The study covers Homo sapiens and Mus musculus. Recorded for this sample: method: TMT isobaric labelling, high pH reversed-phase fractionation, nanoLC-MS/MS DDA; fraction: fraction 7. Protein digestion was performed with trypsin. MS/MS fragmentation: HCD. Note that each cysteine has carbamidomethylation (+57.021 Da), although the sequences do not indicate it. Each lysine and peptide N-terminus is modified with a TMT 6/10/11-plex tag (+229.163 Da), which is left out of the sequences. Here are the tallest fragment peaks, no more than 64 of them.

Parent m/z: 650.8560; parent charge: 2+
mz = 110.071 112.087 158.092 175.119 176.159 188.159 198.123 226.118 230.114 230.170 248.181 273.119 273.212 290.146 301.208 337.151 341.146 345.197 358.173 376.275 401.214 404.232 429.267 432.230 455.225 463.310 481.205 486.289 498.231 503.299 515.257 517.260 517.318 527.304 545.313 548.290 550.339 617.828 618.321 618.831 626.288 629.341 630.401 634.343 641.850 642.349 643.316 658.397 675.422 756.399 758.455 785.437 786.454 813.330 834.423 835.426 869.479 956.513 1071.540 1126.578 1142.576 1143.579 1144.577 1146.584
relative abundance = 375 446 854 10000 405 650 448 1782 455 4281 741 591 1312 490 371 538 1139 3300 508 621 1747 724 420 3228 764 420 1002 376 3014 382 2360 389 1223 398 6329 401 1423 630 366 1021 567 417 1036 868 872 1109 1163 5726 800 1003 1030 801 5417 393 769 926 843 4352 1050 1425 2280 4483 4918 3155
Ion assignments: 175.119 y1, 290.146 y2, 515.257 y4, 643.316 y5, 756.399 y6, 869.479 y7, 956.513 y8, 345.197 b1, 432.230 b2, 545.313 b3, 658.397 b4, 786.454 b5, 158.092 y1-NH3, 273.119 y2-NH3, 498.231 y4-NH3, 626.288 y5-NH3, 527.304 b3-H2O, 404.232 a2, 517.318 a3, 630.401 a4, 641.850 prec-H2O++, 642.349 prec-NH3++, 198.123 QP-CO internal, 226.118 QP internal, 341.146 PQD internal, 112.087 immonium R-NH3, 230.170 intact tag
Proposed sequence: DSLIQPQDR [almost certain, 99%]
PTMs: only the fixed ones | Calculated mass: 1299.6986 Da | Precursor error: -0.9 ppm | Backbone bonds with an ion: 7 of 8 | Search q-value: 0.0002 | From protein: Inner nuclear membrane protein Man1 (Lemd3, Q9WU40) | Species: Mus musculus